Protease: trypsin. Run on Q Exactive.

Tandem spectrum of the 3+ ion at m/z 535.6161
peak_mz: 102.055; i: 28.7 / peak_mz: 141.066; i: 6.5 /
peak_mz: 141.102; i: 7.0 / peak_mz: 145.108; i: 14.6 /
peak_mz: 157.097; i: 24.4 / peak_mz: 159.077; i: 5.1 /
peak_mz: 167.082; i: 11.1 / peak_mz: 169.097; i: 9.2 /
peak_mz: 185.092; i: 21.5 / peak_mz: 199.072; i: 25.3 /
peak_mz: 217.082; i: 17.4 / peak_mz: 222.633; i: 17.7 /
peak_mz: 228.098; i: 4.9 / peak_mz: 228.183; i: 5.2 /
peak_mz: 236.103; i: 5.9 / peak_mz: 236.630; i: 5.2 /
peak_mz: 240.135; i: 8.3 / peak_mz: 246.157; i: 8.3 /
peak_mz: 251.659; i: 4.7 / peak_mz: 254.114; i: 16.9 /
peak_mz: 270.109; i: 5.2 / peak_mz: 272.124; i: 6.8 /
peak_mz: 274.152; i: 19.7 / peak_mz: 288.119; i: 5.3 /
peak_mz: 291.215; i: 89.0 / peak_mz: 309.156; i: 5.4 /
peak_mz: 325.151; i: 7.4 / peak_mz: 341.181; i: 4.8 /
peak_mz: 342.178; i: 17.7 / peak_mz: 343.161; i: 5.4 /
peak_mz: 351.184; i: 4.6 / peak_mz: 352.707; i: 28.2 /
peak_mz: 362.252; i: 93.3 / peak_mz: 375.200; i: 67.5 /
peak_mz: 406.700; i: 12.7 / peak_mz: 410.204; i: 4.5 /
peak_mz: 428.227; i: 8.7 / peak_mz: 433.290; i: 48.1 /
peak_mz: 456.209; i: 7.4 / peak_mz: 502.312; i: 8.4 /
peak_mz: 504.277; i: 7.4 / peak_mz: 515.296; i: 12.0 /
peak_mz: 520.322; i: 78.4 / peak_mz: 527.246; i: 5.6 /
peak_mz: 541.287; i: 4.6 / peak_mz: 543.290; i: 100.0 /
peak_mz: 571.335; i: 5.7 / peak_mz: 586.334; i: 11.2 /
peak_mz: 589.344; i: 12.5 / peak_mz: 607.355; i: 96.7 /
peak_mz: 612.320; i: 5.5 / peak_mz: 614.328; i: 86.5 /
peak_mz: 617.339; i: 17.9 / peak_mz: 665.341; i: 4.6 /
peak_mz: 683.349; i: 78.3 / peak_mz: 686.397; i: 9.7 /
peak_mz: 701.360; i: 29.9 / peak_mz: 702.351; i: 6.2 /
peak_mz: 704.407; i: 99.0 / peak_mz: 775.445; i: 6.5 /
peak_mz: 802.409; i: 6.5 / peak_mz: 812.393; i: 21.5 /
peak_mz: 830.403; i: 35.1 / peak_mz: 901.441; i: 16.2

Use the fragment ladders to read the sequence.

Charge 3+ and m/z 535.6161 put the neutral mass of the precursor at 1603.826 Da.

y series, C-terminal residue first, counted from water plus a proton (19.018):
y1 291.215: +272.197 = K(+144.10)
y2 362.252: +71.037 = A
y3 433.290: +71.038 = A
y4 520.322: +87.032 = S
y5 607.355: +87.033 = S
y6 704.407: +97.052 = P
y7 775.445: +71.038 = A
Remainder from the last y ion to MH+: 829.39 = unidentified residues

b ladder, read from the N-terminal end, beginning with a proton (1.007):
b1 274.152: +273.145 = E with the terminal +144.10
b2 375.200: +101.048 = T
b4 543.290: +168.090 = a gap that fits A + P (order open)
b5 614.328: +71.038 = A
b6 701.360: +87.032 = S
b7 830.403: +129.043 = E
b8 901.441: +71.038 = A

Together the steps give (+144.10)-ET<gap 168.090>ASEAPSSAAK(+144.10), with each open stretch written as its mass.

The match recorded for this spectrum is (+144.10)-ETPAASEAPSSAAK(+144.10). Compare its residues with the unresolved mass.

168.090 Da is PA, whose residues add up to 168.090.
The whole peptide comes to 1603.830 Da, against 1603.826 measured.

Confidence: 0.99
Annotated peaks: imm E = 102.055, int(AS-H2O) = 141.066, int(PA-CO) = 141.102, cleaved tag = 145.108, int(PS-CO) = 157.097, int(AS) = 159.077, int(PS-H2O) = 167.082, int(PA) = 169.097, int(PS) = 185.092, int(SE-H2O) = 199.072, int(SE) = 217.082, int(PAA) = 240.135, a1 = 246.157, y4-H2O^2 = 251.659, int(PSS-H2O) = 254.114, int(ASE-H2O) = 270.109, int(PSS) = 272.124, b1 = 274.152, int(ASE) = 288.119, y1 = 291.215, int(TPAA) = 341.181, int(APSS) = 343.161, y6^2 = 352.707, y2 = 362.252, b2 = 375.200, y3 = 433.290, int(PAASE) = 456.209, y4-H2O = 502.312, a4 = 515.296, y4 = 520.322, int(PAASEA) = 527.246, b4 = 543.290, a5 = 586.334, y5-H2O = 589.344, y5 = 607.355, b5 = 614.328, b6-H2O = 683.349, y6-H2O = 686.397, b6 = 701.360, y6 = 704.407, y7 = 775.445, a7 = 802.409, b7-H2O = 812.393, b7 = 830.403, b8 = 901.441